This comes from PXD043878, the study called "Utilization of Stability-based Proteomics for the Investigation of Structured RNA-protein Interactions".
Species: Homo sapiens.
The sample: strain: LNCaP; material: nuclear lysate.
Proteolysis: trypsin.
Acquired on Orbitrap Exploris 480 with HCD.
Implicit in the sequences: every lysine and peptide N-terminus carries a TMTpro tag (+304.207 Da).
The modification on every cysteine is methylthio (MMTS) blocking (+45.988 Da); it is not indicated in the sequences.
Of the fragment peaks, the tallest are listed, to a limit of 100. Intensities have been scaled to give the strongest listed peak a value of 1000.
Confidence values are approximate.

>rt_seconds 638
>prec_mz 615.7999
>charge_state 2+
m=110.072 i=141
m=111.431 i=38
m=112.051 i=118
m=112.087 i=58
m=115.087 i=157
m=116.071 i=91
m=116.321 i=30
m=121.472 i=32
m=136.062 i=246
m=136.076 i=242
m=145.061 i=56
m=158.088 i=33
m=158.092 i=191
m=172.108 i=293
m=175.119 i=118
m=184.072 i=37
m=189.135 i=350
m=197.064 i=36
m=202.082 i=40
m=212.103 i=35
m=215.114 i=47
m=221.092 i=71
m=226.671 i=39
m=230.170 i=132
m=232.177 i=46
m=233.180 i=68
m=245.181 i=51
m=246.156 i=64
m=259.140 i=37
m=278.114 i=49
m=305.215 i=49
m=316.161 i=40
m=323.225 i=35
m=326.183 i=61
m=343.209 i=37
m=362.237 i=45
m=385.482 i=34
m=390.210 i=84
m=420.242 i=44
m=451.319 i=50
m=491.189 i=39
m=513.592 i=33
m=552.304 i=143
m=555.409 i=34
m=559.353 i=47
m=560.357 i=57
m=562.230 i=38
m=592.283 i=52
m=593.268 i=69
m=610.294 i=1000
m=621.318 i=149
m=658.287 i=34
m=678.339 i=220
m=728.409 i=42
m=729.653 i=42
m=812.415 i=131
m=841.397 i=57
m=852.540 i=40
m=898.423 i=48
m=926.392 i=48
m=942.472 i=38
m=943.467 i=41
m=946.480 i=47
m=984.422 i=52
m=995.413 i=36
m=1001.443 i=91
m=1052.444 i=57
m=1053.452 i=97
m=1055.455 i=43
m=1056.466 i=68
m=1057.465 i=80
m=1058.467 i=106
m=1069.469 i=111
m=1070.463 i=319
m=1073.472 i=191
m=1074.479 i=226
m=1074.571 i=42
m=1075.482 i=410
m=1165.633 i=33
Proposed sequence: GGSDGYGSGR(+14.02) (good, 85%)
Modifications: methylation on R10
Share of listed intensity explained: 37%
Bond coverage: 7 of 9
Species: Homo sapiens
Order taken from the database: G2-D4
Peak annotations: 136.076 [imm(Y)]; 172.108 [y1-NH3]; 184.072 [internal GSG-H2O]; 189.135 [y1]; 202.082 [internal GSG]; 246.156 [y2]; 278.114 [internal GYG]; 305.215 [whole tag]; 316.161 [y3-NH3]; 362.237 [b1]; 390.210 [y4]; 592.283 [y6-H2O]; 593.268 [y6-NH3]; 610.294 [y6]; 621.318 [b4]; 678.339 [b5]; 841.397 [b6]; 898.423 [b7]